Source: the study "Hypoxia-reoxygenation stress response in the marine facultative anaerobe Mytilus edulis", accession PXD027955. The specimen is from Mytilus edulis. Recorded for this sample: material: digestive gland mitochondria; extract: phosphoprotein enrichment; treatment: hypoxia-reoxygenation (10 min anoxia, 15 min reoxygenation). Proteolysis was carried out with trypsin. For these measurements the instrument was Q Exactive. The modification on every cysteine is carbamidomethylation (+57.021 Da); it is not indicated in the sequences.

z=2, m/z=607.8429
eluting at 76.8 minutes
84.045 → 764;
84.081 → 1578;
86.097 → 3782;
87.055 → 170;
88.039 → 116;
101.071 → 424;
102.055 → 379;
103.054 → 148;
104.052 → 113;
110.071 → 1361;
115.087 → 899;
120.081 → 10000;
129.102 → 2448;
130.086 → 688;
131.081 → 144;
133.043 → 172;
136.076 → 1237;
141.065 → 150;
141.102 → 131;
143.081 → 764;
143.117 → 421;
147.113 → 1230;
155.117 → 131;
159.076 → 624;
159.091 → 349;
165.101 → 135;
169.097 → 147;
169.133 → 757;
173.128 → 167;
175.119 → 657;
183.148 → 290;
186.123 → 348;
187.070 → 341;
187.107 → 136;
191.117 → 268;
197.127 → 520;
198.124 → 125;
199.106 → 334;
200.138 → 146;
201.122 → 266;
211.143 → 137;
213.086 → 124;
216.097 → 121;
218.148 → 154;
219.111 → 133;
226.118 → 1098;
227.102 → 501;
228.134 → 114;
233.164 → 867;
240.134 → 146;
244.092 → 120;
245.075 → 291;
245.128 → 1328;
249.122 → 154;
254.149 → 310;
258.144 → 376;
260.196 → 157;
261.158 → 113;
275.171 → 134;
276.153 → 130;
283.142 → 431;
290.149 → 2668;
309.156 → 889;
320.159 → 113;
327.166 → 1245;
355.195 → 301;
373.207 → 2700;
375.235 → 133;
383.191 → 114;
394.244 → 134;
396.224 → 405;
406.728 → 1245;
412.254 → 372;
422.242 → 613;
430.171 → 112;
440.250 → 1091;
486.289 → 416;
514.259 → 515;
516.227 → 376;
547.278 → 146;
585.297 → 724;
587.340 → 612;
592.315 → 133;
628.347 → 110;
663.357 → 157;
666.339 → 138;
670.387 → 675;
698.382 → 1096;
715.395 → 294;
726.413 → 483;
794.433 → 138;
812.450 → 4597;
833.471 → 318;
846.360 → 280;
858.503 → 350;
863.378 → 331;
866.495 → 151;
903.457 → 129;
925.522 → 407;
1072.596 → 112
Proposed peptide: AAFLPQTLPEK
ID confidence: 0.99
Lower-ranked matches: none close
PTMs: none; Calculated mass: 1213.6707 Da; Explained intensity: 68%; Bond coverage: 9 of 10; From protein: Exocyst complex component 2 (MEDL_49799, A0A8S3U1K5); Stretches of unproven order: none
Fragment ions:
mz,ion
147.113,y1
276.153,y2
373.207,y3
486.289,y4
587.340,y5
715.395,y6
812.450,y7
406.728,y7^2+
925.522,y8
1072.596,y9
143.081,b2
290.149,b3
628.347,b6
129.102,y1-H2O
130.086,y1-NH3
258.144,y2-H2O
355.195,y3-H2O
794.433,y7-H2O
115.087,a2
183.148,internal LP-CO
191.117,internal AF-CO
198.124,internal PQ-CO
199.106,internal PE-CO
211.143,internal LP
219.111,internal AF
226.118,internal PQ
227.102,internal PE
233.164,internal FL-CO
261.158,internal FL
309.156,internal PQT-H2O
327.166,internal PQT
440.250,internal LPQT
84.045,E-H2O immonium
84.081,K-NH3 immonium
86.097,L/I immonium
101.071,Q immonium
102.055,E immonium
120.081,F immonium
Looks chimeric with: RLEDAIPVGED/2 at m/z 607.31, with b4 514.259, y5 516.227, b5 585.297, b6 698.382